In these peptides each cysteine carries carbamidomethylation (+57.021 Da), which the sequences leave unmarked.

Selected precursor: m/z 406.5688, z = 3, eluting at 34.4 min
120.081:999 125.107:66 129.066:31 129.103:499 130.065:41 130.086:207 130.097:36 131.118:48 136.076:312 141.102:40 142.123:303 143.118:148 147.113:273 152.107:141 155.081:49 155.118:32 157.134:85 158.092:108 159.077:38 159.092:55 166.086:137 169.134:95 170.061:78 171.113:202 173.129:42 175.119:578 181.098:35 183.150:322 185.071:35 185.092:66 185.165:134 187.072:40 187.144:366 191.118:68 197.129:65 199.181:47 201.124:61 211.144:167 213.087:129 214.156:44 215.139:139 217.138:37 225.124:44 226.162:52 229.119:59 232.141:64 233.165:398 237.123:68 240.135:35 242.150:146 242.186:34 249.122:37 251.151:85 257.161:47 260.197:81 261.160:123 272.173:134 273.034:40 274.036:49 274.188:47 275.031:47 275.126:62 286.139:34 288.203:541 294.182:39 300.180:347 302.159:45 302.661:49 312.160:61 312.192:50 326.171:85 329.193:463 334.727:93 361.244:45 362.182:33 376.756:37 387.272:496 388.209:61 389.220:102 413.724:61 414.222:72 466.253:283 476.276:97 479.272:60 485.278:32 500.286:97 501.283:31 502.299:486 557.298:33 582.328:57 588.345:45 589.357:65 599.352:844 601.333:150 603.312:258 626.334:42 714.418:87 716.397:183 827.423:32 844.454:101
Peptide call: IFIQLHHPGR
Confidence: very strong
Modifications: none; Molecular formula: C57H88N18O12; Calculated monoisotopic mass: 1216.6829 Da; Mass error: +1.4 ppm; Cleavages seen: 8 of 9; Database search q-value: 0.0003; Neutral mass: 1216.685 Da
Matched peaks:
  120.081 immonium F
  158.092 y1-NH3
  175.119 y1
  232.141 y2
  233.165 a2
  261.160 b2
  302.159 y5++
  329.193 y3
  388.209 int. LHH
  389.220 int. FIQ
  414.222 y7-NH3++
  466.253 y4
  479.272 y8++
  485.278 b4-NH3
  502.299 b4
  603.312 y5
  716.397 y6
  827.423 y7-NH3
  844.454 y7

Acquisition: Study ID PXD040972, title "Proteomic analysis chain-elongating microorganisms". Sample details: organism: Clostridium kluyveri-dominated enrichment culture; material: cell pellet; medium: mineral medium. Peptides were produced with trypsin as the protease. MS2 spectra: HCD, acquired on Q Exactive.